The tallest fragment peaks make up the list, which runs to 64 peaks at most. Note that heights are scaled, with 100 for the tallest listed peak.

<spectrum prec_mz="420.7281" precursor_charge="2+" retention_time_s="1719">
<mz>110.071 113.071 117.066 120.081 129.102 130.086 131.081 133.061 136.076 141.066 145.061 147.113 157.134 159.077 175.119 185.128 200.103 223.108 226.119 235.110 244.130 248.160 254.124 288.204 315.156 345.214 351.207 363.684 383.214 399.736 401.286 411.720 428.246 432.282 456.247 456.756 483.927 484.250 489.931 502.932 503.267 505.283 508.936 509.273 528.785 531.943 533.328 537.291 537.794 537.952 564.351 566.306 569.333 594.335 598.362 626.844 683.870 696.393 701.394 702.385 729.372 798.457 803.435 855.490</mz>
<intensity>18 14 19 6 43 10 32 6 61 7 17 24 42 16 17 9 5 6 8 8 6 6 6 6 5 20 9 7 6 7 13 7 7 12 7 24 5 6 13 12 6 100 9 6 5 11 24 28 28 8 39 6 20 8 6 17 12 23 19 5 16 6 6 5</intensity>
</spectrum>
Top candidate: GSYTTALK [probable, 95%]
Modifications: none
Theoretical neutral mass: 839.4389 Da
Share of listed intensity explained: 26%
Backbone bonds with an ion: 4 of 7
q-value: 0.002
Measured neutral mass: 839.442 Da
Order taken from the database: G1-S2, T5-L7
Peak labels:
117.066: a2+
129.102: y1-H2O+
130.086: y1-NH3+
136.076: immonium Y
145.061: b2+
147.113: y1+
383.214: y7-H2O++
411.720: parent-H2O++
432.282: y4+
533.328: y5+
696.393: y6+

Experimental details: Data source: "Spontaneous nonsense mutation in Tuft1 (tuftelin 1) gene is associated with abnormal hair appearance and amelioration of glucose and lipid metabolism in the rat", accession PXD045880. The analysed material came from Rattus norvegicus. Conditions of this sample: strain: BXH6 recombinant inbred; material: liver; genotype: Tuft1 nonsense mutant. Digestion of the proteins employed trypsin. Acquired on Orbitrap Exploris 480 with HCD.